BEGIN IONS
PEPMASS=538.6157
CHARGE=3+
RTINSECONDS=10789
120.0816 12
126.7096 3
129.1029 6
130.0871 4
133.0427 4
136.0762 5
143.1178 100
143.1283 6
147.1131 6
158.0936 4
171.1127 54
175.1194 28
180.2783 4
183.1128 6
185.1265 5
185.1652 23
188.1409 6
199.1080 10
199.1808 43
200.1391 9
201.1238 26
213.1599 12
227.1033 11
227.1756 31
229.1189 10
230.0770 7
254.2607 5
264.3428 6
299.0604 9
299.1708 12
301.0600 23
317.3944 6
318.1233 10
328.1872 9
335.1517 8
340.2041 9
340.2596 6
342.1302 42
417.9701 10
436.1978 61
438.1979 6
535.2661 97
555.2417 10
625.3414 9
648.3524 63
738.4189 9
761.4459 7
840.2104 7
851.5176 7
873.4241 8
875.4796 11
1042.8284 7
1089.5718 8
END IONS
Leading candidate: GLQPEDVNLLVTC[+57.0215]R
Probability correct: 99%
Other contenders: none close
Modified residues: carbamidomethylation on C13; Precursor error: +0.6 ppm; Share of listed intensity explained: 76%; Bonds covered: 10 of 13; Taxon: Homo sapiens; Observed mass: 1612.825 Da
Explained peaks:
175.1194 → y1
335.1517 → y2
436.1978 → y3
535.2661 → y4
648.3524 → y5
761.4459 → y6
875.4796 → y7
1089.5718 → y9
171.1127 → b2
299.1708 → b3
158.0936 → y1-NH3
318.1233 → y2-NH3
143.1178 → a2
183.1128 → int(VT-H2O)
185.1652 → int(LV-CO)
199.1080 → int(PE-CO)
199.1808 → int(LL-CO)
201.1238 → int(VT)
213.1599 → int(LV)
227.1033 → int(PE)
227.1756 → int(LL)
342.1302 → int(PED)
555.2417 → int(PEDVN)
133.0427 → immonium C(cam)

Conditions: Sample origin: Homo sapiens. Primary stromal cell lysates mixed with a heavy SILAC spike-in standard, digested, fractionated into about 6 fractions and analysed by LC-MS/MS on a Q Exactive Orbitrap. Recorded for this sample: material: eutopic endometrial stromal cells; clinical group: control (no endometriosis); method: SILAC spike-in standard, Q Exactive LC-MS/MS. The digest was prepared with trypsin. Peptides were fragmented with HCD.